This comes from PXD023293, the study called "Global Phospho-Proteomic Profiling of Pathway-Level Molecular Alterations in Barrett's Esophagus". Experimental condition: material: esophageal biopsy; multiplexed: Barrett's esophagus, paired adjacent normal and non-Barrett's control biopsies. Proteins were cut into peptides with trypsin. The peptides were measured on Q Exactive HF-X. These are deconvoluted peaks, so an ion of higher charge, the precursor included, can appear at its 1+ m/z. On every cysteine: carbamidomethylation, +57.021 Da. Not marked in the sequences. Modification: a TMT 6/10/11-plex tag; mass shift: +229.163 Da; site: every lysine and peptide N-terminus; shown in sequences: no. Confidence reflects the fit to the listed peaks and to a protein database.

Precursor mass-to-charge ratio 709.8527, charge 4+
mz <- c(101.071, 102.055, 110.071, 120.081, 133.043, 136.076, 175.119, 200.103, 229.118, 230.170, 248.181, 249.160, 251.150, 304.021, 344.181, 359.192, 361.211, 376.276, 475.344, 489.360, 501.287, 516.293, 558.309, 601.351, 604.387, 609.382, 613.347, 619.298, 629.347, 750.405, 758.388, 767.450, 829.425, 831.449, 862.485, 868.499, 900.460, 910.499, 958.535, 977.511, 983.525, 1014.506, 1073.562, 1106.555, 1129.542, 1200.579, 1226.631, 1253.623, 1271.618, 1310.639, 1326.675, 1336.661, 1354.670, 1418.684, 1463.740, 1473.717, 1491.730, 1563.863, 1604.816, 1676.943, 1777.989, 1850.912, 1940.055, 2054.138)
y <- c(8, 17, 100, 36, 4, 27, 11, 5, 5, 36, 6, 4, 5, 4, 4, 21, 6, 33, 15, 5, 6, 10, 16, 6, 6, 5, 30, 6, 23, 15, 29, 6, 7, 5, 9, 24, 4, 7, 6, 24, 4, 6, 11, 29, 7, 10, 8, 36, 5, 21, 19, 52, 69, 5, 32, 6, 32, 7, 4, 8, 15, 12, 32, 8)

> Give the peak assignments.
101.071  imm(Q)
102.055  imm(E)
110.071  imm(H)
120.081  imm(F)
136.076  imm(Y)
175.119  y1
230.170  cleaved tag
501.287  b3
516.293  y4
558.309  b4
601.351  a5
613.347  y5
629.347  b5
750.405  y6
758.388  b6
829.425  b7
1014.506  b9
1129.542  y9
1200.579  y10
1271.618  y11

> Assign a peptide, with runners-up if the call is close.
AAEGAEAQGFSGLFAAYTDHPPPFR 99%

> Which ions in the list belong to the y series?
y1, y4, y5, y6, y9, y10 and y11.